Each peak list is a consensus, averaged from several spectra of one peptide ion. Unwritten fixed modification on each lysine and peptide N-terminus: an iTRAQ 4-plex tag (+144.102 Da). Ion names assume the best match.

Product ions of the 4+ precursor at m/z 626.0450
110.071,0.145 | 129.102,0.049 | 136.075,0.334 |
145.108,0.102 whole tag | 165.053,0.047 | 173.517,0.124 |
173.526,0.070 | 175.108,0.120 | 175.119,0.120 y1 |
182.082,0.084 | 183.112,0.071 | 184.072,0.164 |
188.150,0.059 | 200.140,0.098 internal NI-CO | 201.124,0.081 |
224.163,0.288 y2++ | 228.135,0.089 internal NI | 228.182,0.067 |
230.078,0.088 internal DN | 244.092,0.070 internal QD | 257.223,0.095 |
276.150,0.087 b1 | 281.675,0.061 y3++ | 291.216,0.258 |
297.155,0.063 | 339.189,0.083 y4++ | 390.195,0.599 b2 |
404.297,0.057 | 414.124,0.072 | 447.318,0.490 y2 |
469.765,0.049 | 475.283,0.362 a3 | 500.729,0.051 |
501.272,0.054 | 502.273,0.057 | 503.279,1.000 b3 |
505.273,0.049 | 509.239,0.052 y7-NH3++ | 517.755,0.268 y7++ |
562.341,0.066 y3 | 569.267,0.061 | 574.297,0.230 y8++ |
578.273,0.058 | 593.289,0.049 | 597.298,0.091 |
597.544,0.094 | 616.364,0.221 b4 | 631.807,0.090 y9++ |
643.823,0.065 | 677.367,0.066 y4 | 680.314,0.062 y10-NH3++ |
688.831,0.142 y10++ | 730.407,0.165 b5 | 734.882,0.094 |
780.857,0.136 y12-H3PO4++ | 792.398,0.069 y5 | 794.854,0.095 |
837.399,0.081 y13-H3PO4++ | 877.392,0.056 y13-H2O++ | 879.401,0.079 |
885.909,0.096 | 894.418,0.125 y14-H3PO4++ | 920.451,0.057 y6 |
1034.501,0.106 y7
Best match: MNIINLS(ph)DNDINQDDDKR (high, 99%)
Chemical formula: C93[13C]6H166N29[15N]2O40PS
Backbone bonds with an ion: 15 of 17
Residues whose order the peaks leave open: L6-D8

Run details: Source species: Plasmodium falciparum. Ion dissociation was performed by HCD.